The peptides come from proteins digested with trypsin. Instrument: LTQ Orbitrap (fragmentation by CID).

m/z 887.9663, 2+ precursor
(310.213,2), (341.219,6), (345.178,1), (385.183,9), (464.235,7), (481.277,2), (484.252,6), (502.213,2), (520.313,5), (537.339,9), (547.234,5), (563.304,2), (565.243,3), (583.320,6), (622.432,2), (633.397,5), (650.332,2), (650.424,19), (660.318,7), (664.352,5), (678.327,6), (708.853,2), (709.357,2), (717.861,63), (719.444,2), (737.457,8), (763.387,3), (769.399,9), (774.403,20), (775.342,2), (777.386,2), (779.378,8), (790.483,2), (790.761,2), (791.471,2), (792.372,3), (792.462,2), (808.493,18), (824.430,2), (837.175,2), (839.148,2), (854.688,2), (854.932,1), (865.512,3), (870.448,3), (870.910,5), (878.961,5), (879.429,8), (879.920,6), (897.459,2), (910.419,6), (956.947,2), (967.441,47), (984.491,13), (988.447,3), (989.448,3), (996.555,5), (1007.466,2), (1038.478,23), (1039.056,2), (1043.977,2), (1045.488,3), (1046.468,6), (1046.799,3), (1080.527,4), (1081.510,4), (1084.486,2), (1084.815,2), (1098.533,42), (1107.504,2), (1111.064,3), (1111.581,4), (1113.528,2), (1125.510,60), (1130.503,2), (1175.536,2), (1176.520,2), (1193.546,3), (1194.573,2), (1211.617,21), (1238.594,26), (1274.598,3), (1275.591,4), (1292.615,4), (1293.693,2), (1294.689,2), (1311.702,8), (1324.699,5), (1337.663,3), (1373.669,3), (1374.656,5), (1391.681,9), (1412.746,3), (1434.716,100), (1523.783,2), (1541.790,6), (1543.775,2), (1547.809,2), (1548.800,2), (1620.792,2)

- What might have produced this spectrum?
    LNIPVISAGMDTVTESK 99%

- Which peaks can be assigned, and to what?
  m/z 310.213: int IPV
m/z 341.219: b3
m/z 345.178: y3-H2O
m/z 464.235: y4
m/z 520.313: b5-NH3
m/z 537.339: b5
m/z 563.304: y5
m/z 622.432: a6
m/z 633.397: b6-NH3
m/z 650.424: b6
m/z 664.352: y6
m/z 708.853: y14-H2O++
m/z 709.357: y14-H2O++ isotope
m/z 717.861: y14++
m/z 719.444: b7-H2O
m/z 737.457: b7
m/z 774.403: y15++
m/z 779.378: y7
m/z 790.483: b8-H2O
m/z 791.471: b8-NH3
m/z 808.493: b8
m/z 865.512: b9
m/z 878.961: p-H2O++
m/z 910.419: y8
m/z 967.441: y9
m/z 996.555: b10
m/z 1038.478: y10
m/z 1107.504: y11-H2O
m/z 1111.581: b11
m/z 1125.510: y11
m/z 1238.594: y12
m/z 1293.693: b13-H2O
m/z 1294.689: b13-H2O isotope
m/z 1311.702: b13
m/z 1337.663: y13
m/z 1412.746: b14
m/z 1434.716: y14
m/z 1523.783: b15-H2O
m/z 1541.790: b15
m/z 1547.809: y15
m/z 1548.800: y15 isotope

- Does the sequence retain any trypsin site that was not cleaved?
  There are none.

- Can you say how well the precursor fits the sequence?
  The mass error is -0.1 ppm, as the calculated m/z is 887.9664.